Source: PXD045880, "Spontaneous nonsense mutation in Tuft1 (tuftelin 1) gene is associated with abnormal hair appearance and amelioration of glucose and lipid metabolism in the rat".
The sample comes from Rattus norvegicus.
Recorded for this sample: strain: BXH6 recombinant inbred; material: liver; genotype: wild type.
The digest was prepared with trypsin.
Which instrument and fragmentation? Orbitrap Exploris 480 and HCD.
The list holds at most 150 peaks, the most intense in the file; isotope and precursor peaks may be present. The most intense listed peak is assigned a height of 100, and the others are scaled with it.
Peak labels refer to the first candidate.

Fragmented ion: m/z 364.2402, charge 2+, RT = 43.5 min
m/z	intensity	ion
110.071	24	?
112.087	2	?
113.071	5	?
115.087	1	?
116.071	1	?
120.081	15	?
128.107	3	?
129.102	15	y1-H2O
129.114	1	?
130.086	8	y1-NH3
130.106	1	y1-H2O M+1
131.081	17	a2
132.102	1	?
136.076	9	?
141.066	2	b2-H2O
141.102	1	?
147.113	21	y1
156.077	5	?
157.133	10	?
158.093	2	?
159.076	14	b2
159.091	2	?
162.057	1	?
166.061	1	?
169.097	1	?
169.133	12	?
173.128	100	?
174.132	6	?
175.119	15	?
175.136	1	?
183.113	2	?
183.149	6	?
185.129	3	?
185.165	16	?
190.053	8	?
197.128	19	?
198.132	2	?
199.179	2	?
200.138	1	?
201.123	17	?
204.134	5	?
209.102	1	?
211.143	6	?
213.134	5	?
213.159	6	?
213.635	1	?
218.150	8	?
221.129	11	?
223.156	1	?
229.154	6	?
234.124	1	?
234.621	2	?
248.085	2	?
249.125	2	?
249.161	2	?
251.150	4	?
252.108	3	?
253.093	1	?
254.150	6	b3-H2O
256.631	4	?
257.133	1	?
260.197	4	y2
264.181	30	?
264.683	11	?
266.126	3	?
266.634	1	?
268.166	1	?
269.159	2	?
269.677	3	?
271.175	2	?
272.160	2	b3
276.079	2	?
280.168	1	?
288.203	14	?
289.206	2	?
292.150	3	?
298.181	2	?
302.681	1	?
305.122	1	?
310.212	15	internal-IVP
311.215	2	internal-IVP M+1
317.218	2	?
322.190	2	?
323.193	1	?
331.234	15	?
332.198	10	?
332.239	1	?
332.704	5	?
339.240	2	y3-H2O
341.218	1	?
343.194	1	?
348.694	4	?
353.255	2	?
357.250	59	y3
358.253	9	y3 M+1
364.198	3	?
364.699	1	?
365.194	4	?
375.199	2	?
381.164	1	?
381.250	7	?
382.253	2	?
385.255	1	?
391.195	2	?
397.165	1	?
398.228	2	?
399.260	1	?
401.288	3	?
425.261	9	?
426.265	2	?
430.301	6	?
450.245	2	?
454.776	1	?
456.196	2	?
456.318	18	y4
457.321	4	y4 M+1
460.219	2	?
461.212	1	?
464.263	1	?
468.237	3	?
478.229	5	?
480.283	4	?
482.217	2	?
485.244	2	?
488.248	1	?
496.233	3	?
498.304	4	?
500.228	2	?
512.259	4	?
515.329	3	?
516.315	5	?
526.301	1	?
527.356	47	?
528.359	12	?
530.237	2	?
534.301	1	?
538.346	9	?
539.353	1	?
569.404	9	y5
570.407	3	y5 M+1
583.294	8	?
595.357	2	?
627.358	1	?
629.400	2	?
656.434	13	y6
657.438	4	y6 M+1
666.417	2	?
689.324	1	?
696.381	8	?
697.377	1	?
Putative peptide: ASIVPLK, probability 99%
Chemical formula: C34H62N8O9
Intensity explained: 25%
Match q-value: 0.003
Order taken from the database: none
Looks chimeric with: ALIVLAHAER, 3+, precursor 364.89. Ions: y1 175.119; b2 185.129; y3 375.199; y4 512.259; y5 583.294; y6 696.381